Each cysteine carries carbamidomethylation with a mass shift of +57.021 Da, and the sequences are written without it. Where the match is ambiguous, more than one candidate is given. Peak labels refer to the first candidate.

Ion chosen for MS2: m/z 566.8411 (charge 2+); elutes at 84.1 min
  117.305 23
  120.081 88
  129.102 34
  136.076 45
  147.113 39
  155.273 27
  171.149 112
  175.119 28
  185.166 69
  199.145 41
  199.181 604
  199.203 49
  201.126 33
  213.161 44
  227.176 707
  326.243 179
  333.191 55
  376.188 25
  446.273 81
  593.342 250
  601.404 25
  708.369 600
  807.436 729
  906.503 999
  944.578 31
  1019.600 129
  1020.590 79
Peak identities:
y1 +R 175.119
y3 +TG 333.191
y4 +L 446.273
y5 +F 593.342
y6 +D 708.369
y7 +V 807.436
y8 +V 906.503
y9 +L 1019.600
b2 +IL 227.176
b3 +V 326.243
a2 199.181
internal VV-CO 171.149
internal LV-CO 185.166
internal VV 199.145
internal LV 213.161
internal DFL 376.188
immonium F 120.081
Suggested sequence: ILVVDFLTGR
Probability correct: 0.99
Could also be: none close
Mods: none
Formula: C53H89N13O14
Precursor mass error: +2.2 ppm
Intensity explained: 92%
Organism: Mus musculus
Order not shown by the fragments: T8-G9

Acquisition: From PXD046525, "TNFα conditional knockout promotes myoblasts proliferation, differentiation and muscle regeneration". The origin of the sample is Mus musculus. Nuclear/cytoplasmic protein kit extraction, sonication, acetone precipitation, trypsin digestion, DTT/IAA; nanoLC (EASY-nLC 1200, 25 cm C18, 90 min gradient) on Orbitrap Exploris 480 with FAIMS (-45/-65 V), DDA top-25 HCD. Sample details: material: primary myoblasts; genotype: floxed control (Tnf flox); time: 2 days differentiation; extract: nuclear protein fraction. Digestion was done with trypsin. Recorded with HCD fragmentation (instrument: Orbitrap Exploris 480).